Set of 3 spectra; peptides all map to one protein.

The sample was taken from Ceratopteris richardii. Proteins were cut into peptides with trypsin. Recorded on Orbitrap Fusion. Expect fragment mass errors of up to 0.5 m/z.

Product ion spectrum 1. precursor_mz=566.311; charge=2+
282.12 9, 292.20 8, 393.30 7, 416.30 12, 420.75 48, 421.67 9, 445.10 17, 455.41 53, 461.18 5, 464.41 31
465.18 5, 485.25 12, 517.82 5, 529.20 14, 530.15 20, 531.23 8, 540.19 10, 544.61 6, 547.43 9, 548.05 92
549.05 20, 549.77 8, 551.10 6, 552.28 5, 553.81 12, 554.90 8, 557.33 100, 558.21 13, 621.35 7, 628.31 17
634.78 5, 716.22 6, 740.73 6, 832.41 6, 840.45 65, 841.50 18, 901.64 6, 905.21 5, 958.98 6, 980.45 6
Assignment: FGSPDVLQIR
Match probability: 99%
Peaks accounted for:
292.20: b3+
416.30: y3+
420.75: y7++
455.41: y8-H2O++
464.41: y8++
529.20: y4+
557.33: precursor-H2O++
628.31: y5+
716.22: b7+
840.45: y7+
841.50: y7+ M+1

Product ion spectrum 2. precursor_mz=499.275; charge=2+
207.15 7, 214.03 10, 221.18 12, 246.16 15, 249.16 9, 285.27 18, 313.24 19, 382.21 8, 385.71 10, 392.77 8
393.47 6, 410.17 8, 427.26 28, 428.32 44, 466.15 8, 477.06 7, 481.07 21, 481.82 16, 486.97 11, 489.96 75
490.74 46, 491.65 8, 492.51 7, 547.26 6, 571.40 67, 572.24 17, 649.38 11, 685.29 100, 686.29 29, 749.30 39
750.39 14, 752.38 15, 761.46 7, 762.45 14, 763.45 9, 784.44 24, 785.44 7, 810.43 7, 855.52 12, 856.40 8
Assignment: AAAVNPLDAR
Match probability: 99%
Peaks accounted for:
214.03: b3+
246.16: y2+
285.27: a4+
313.24: b4+
392.77: y7++
410.17: b5-NH3+
427.26: b5+
428.32: y8++
489.96: precursor-H2O++
571.40: y5+
572.24: y5+ M+1
685.29: y6+
686.29: y6+ M+1
752.38: b8+
784.44: y7+
785.44: y7+ M+1
855.52: y8+

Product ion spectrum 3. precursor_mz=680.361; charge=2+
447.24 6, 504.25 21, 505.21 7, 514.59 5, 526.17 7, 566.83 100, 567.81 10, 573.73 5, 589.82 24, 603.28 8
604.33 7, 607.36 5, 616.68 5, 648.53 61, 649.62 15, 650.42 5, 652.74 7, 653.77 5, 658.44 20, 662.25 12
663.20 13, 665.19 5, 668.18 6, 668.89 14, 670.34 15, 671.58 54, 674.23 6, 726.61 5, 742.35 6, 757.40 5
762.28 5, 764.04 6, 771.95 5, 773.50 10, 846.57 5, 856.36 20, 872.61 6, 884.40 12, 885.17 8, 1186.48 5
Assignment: DVSGEVVAVGNSVK
Match probability: 99%
Peaks accounted for:
447.24: y4+
504.25: y5+
505.21: y5+ M+1
603.28: y6+
668.18: b7-H2O+
671.58: precursor-H2O++
674.23: y7+
757.40: b8+
773.50: y8+
856.36: b9+
872.61: y9+

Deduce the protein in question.
Enoyl reductase (ER) domain-containing protein (KP509_03G028300, A0A8T2UYE3).

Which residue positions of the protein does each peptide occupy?
FGSPDVLQIR (40-49), AAAVNPLDAR (68-77), DVSGEVVAVGNSVK (98-111).

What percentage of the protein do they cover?
Sequence coverage: 34/367 residues, 9%.